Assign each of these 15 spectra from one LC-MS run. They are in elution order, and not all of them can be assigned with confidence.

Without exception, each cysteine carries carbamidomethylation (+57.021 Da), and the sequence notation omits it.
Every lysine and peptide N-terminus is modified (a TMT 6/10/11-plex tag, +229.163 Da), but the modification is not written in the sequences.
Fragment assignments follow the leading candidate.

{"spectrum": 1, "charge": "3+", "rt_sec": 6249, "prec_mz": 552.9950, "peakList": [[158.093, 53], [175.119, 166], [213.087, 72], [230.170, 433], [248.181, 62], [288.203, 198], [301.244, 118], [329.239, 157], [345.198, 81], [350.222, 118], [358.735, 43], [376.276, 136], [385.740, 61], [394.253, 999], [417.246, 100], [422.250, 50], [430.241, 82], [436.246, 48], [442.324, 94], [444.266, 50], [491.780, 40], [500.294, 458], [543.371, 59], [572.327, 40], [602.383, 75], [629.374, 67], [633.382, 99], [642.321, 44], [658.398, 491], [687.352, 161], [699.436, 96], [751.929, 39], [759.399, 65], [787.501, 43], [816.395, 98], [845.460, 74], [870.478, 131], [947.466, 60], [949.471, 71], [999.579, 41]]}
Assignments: int. DP 213.087; intact tag 230.170; a1 301.244; b1 329.239; y4-NH3(2+) 350.222; y4(2+) 358.735; y1 376.276; y5-NH3(2+) 385.740; y5(2+) 394.253; b2 442.324; y7-NH3(2+) 491.780; y7(2+) 500.294; b3 543.371; y3-NH3 602.383; b4 658.398; y4-NH3 699.436; y5 787.501; b6 870.478; y7 999.579
ID: VLTDPDAPSRK, 99%

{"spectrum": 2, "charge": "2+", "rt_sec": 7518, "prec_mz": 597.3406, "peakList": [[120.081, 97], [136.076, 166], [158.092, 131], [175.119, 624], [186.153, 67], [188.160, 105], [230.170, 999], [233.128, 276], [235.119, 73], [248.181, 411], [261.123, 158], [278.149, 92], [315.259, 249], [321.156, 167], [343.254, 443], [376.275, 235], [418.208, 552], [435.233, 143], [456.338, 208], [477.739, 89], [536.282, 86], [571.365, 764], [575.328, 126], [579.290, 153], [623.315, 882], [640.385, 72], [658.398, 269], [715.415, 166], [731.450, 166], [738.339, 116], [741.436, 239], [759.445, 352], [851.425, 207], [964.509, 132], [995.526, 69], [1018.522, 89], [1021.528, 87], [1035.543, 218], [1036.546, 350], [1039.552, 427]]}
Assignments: imm Y 136.076; y1-NH3 158.092; y1 175.119; intact tag 230.170; int. PY-CO 233.128; int. PY 261.123; a1 315.259; y2-NH3 321.156; b1 343.254; y3-NH3 418.208; y3 435.233; b2 456.338; y4 536.282; b3 571.365; y5 623.315; b4-H2O 640.385; b4 658.398; a5 731.450; y6 738.339; b5-H2O 741.436; b5 759.445; y7 851.425
ID: LIDSTPYR, 99%

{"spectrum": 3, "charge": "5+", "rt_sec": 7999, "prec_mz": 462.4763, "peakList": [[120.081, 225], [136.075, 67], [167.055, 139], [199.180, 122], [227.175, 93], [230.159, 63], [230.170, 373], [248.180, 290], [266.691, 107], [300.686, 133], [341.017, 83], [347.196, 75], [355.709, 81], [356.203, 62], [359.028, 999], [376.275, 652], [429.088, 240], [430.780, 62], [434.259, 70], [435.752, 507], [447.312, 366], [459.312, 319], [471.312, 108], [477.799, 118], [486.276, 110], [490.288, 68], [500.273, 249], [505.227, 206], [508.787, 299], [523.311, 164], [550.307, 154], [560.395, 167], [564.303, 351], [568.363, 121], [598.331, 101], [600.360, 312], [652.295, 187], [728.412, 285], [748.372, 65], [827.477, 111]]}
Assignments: intact tag 230.170; y3(2+) 300.686; y4-H2O(2+) 355.709; y4-NH3(2+) 356.203; y1 376.275; b5(2+) 435.752; y6(2+) 477.799; b6(2+) 500.273; b7(2+) 564.303; y3 600.360
ID: RQQLDEQILLLQHSK at M+1, 99%

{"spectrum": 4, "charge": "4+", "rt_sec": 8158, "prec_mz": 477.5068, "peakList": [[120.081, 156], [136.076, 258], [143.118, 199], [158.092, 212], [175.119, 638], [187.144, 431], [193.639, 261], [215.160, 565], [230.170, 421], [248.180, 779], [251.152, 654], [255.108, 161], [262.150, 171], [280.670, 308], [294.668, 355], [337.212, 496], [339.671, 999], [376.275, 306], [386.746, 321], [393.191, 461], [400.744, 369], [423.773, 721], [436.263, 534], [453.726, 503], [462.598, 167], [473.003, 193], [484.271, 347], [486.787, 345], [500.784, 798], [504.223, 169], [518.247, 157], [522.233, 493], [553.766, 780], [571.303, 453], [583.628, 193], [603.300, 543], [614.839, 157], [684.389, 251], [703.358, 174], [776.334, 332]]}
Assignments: y1-NH3 158.092; y1 175.119; b1(2+) 193.639; intact tag 230.170; b2(2+) 251.152; y2 262.150; b3(2+) 294.668; y5(2+) 339.671; y3 393.191; b5(2+) 400.744; b6(2+) 436.263; y7(2+) 453.726; p-NH3(4+) 473.003; b2-NH3 484.271; b7(2+) 500.784; y4-H2O 504.223; y8(2+) 518.247; y4 522.233; y9(2+) 553.766; b3-NH3 571.303; y10(2+) 603.300; b9(2+) 614.839; b4-NH3 684.389; y12(2+) 703.358; y6-NH3 776.334
ID: RDSIVAELDREMSR at M+1, 99%

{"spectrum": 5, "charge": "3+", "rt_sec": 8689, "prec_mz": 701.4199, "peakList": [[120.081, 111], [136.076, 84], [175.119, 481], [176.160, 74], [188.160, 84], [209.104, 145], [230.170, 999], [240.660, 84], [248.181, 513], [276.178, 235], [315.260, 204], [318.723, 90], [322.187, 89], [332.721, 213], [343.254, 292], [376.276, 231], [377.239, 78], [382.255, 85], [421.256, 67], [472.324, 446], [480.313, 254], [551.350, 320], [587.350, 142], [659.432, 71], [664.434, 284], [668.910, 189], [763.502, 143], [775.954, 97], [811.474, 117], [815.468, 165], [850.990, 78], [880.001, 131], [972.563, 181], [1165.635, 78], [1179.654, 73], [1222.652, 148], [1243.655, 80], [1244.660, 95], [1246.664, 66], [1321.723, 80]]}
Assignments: y1 175.119; int. HA 209.104; intact tag 230.170; b2(2+) 240.660; b3(2+) 276.178; a1 315.260; int. HAL 322.187; b4(2+) 332.721; b1 343.254; b5(2+) 382.255; int. HALV 421.256; y4 472.324; b2 480.313; b3 551.350; y5 587.350; b4 664.434; b5 763.502; y15(2+) 775.954; y16(2+) 811.474; b14(2+) 815.468; b15(2+) 850.990; y17(2+) 880.001; y11-NH3 1165.635; y12-NH3 1222.652; y13-NH3 1321.723
ID: LHALVVGPGLGRDDALLR at M+1, 99%

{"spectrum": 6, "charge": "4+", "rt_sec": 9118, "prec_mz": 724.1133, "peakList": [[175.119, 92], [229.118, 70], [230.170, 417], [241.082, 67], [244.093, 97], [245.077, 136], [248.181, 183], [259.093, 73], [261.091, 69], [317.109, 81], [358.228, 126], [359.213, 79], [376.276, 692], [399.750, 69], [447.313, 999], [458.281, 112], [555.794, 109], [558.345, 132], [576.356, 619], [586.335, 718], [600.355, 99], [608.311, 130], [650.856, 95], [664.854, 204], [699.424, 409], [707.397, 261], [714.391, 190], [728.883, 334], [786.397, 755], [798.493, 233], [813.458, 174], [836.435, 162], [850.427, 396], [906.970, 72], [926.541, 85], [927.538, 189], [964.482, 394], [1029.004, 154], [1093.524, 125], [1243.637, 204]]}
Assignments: int. LD 229.118; intact tag 230.170; int. EE-H2O 241.082; int. QD 244.093; int. DE 245.077; int. EE 259.093; int. EM 261.091; b1 358.228; y1 376.276; y2 447.313; b7-H2O(2+) 555.794; y3-H2O 558.345; y3 576.356; b3 600.355; b8(2+) 608.311; b9(2+) 664.854; y4 707.397; b10(2+) 728.883; b11(2+) 786.397; y5 836.435; b12(2+) 850.427; b13(2+) 906.970; b14(2+) 964.482; b15(2+) 1029.004; b16(2+) 1093.524
ID: QLEEERNSLQDQLDEEMEAK at M+1, 99%

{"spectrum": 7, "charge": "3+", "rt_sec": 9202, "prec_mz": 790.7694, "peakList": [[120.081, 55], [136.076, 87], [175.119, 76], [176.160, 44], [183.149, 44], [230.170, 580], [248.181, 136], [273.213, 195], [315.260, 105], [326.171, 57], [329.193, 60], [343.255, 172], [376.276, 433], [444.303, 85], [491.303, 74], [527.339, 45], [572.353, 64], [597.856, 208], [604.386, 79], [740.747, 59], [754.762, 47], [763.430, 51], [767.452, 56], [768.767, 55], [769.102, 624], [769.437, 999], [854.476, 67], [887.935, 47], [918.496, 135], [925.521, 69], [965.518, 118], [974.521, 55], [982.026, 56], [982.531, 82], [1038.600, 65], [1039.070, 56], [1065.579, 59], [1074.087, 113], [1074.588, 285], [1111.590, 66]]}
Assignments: imm Y 136.076; intact tag 230.170; a1 315.260; b1 343.255; y1 376.276; b2 444.303; y2 491.303; b3-CH4SO 527.339; y8(2+) 597.856; y3 604.386; y4 767.452; p-CH4SO(3+) 769.102; b5-CH4SO 769.437; y5 854.476; y6 925.521; y7 1038.600; b8-CH4SO 1111.590
ID: LTM[Oxidation]QNLNDRLASYLDK at M+1, 85% / ITM[Oxidation]QNLNDRLASYLDK at M+1, 10%
I/L variants: identical fragment masses.

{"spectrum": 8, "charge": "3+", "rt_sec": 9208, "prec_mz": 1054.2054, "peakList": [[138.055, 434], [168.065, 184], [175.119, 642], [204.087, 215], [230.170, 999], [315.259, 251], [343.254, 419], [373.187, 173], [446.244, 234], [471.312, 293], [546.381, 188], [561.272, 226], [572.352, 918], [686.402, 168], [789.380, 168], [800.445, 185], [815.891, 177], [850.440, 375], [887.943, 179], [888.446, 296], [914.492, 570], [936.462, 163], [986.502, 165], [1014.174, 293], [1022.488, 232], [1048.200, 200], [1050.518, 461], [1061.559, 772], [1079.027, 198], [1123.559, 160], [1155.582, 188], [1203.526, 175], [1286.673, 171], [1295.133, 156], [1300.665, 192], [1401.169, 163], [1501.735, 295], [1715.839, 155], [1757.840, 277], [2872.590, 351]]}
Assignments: y1 175.119; intact tag 230.170; a1 315.259; b1 343.254; int. PFQ 373.187; b2 471.312; b4 686.402; b5 800.445; y7 850.440; y15(2+) 887.943; y15(2+) M+1 888.446; b6 914.492; y9 1022.488; p-NH3(3+) 1048.200; y19(2+) 1123.559; b18(2+) 1155.582; b9 1286.673; y15-NH3 1757.840
ID: IQTNNNPFQVPIEEQRGDYDLNAVR at M+1, 90%

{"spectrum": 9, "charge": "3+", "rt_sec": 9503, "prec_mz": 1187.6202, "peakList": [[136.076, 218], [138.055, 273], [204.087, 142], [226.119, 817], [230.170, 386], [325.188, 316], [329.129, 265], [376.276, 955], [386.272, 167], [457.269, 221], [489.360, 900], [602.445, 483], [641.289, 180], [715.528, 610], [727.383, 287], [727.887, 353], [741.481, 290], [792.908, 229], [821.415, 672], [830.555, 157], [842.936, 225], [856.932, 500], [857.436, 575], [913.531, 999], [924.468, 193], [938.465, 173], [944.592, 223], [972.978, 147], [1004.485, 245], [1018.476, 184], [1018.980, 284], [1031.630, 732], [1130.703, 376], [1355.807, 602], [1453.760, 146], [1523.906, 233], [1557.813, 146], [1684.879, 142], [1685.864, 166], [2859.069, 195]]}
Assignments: imm Y 136.076; int. PQ 226.119; intact tag 230.170; int. PQV 325.188; int. CPA 329.129; y1 376.276; b1 386.272; b6(2+) 457.269; y2 489.360; y3 602.445; int. PQVSND 641.289; y4 715.528; b13(2+) 727.383; b13(2+) M+1 727.887; b4 741.481; b14(2+) 792.908; b15(2+) 821.415; y5 830.555; b16(2+) 856.932; b16(2+) M+1 857.436; b6 913.531; b17(2+) 938.465; y6 944.592; b18(2+) 1018.476; b18(2+) M+1 1018.980; y7 1031.630; y8 1130.703; y10 1355.807; b13 1453.760; y12 1523.906
ID: RLLEGDGGPNTGGMGAYCPAPQVSNDLLLK at M+2, 99%

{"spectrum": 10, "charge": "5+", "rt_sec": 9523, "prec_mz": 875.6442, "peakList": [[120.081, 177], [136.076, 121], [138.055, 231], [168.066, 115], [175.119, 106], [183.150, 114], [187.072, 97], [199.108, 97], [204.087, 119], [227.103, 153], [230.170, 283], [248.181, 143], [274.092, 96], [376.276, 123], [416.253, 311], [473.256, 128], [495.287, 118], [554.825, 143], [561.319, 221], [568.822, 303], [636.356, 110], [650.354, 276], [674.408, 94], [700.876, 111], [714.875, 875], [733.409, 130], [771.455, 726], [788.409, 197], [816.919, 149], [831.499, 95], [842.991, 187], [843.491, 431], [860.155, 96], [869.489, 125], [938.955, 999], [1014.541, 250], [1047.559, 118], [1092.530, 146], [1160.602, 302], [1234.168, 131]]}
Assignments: imm F 120.081; imm Y 136.076; y1 175.119; int. GE 187.072; int. PE-CO 199.108; int. PE 227.103; intact tag 230.170; b3(2+) 416.253; b5(2+) 495.287; y4 561.319; b6(2+) 568.822; b7(2+) 650.354; y5 674.408; b8(2+) 714.875; y6 771.455; b9(2+) 788.409; b10(2+) 816.919; b3 831.499; b12(2+) 938.955; y8 1014.541
ID: KEDGTFYEFGEDIPEAPERLM[Oxidation]TDTINEPILLCR at M+1, 85%

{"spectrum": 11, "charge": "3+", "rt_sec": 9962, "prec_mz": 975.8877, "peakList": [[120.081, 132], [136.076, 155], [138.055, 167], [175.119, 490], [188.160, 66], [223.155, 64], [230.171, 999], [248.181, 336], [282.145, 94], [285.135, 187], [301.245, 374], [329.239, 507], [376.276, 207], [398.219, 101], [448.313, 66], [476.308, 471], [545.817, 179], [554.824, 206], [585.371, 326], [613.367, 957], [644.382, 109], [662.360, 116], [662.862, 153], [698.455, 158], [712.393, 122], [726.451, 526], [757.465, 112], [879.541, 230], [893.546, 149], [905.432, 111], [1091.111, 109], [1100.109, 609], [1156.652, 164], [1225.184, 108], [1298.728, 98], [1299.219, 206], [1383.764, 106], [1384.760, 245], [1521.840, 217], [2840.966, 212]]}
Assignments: imm F 120.081; y1 175.119; intact tag 230.171; int. FH 285.135; a1 301.245; b1 329.239; int. FHL 398.219; a2 448.313; b2 476.308; b8-H2O(2+) 554.824; a3 585.371; b3 613.367; a4 698.455; b4 726.451; y7-NH3 879.541; y20-H2O(2+) 1091.111; y20(2+) 1100.109; y21(2+) 1156.652; y22(2+) 1225.184; y23(2+) 1298.728; y23(2+) M+1 1299.219; y14-NH3 1521.840
ID: VFHLPTTTFIGGQESALPLREIIR at M+1, 60%

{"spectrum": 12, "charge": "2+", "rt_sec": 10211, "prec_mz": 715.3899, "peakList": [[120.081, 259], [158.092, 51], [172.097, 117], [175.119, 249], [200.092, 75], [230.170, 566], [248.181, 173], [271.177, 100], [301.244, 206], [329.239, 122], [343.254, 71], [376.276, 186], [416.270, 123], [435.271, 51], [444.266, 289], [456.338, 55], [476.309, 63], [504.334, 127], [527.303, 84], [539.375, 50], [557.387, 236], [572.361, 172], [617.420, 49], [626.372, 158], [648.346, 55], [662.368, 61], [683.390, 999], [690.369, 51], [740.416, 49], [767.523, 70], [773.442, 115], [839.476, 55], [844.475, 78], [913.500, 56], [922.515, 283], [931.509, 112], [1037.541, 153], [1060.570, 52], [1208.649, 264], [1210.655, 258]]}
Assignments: imm F 120.081; y1-NH3 158.092; y1 175.119; intact tag 230.170; y2-NH3 271.177; a1 301.244; b1 329.239; a2 416.270; y3 435.271; b2 444.266; b3-CH4SO 527.303; b4-CH4SO 626.372; p-CH4SO(2+) 683.390; b4 690.369; y6 740.416; b5-CH4SO 773.442; y7 839.476; b6-CH4SO 844.475; y8-CH4SO 922.515; b7-CH4SO 931.509; y9-CH4SO 1037.541
ID: VDM[Oxidation]VFASFIR, 99%

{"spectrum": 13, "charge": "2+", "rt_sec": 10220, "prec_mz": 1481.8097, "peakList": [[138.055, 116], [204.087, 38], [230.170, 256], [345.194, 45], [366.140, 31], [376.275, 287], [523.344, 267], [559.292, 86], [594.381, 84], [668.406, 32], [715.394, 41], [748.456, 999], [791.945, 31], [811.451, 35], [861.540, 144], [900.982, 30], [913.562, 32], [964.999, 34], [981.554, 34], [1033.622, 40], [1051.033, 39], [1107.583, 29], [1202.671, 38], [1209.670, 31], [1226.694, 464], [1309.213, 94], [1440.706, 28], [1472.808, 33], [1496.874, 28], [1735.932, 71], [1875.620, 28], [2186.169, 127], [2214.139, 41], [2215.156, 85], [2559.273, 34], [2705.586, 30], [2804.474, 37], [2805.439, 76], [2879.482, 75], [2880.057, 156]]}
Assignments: intact tag 230.170; b1 345.194; y1 376.275; y2 523.344; b3 559.292; y3 594.381; b4 715.394; y5 748.456; b5-NH3 811.451; y6 861.540; b16(2+) 964.999; b7-NH3 981.554; y8 1033.622; b18(2+) 1051.033; b19(2+) 1107.583; b9-NH3 1209.670; b9 1226.694; y23(2+) 1309.213; p-NH3(2+) 1472.808; y15 1735.932
ID: DVDRIIGLDQVAGMSETALPGAFK at M+1, 90%

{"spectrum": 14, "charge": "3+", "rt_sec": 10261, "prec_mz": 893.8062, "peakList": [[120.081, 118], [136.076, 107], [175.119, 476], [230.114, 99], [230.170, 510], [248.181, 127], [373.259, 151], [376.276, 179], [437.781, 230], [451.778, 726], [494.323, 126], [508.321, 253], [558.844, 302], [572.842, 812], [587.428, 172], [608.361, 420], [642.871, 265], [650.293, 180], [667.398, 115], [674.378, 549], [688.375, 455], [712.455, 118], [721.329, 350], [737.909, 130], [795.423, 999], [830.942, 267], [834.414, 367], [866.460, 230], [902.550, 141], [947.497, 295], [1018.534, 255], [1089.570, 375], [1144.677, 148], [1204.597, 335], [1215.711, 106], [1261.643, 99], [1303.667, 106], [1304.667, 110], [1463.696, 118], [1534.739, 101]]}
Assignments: y1 175.119; int. TQ 230.114; intact tag 230.170; b3(2+) 451.778; b4(2+) 508.321; b5(2+) 572.842; b1 587.428; b6(2+) 608.361; y5 650.293; b7(2+) 688.375; y6 721.329; b8(2+) 737.909; b9(2+) 795.423; b10(2+) 830.942; y7 834.414; b11(2+) 866.460; b3 902.550; y8 947.497; y9 1018.534; y10 1089.570; b5 1144.677; y11 1204.597; b6 1215.711; y12 1303.667; y12 M+1 1304.667; y13 1463.696; y14 1534.739
ID: KWELEACVDAALLATQMDR at M+1, 99%

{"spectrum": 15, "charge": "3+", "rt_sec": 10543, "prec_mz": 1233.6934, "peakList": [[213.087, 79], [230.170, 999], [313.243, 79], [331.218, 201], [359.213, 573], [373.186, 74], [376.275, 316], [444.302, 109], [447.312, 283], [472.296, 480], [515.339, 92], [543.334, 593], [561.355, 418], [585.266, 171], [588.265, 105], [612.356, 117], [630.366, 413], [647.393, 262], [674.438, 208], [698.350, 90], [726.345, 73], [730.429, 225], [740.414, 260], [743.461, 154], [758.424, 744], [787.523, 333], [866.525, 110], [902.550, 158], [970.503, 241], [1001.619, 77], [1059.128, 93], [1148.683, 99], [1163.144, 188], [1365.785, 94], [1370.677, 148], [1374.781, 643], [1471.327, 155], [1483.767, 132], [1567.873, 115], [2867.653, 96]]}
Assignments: int. PD 213.087; intact tag 230.170; a1 331.218; b1 359.213; y1 376.275; a2 444.302; y2 447.312; b2 472.296; a3 515.339; b3 543.334; y3 561.355; int. PEFVD 588.265; b4-H2O 612.356; b4 630.366; y4 674.438; a5 730.429; b5-H2O 740.414; b5 758.424; y5 787.523; y11(2+) 866.525; y6 902.550; b7 970.503; y7 1001.619; y16(2+) 1059.128; y8 1148.683; b19(2+) 1163.144; b11 1370.677; y10 1374.781; y24(2+) 1471.327; b12 1483.767
ID: ELASQPDVD[Dehydrated]GFLVGGASLKPEFVDIINAK, 85%

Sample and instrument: Origin (species): Homo sapiens. The sample: material: lung tissue; clinical group: never-smoker lung adenocarcinoma without EGFR or ALK alteration; extract: tryptic peptides, high-pH reversed-phase fraction, global proteome; fraction: 24. For digestion, trypsin was used. Data were collected with HCD fragmentation on Q Exactive.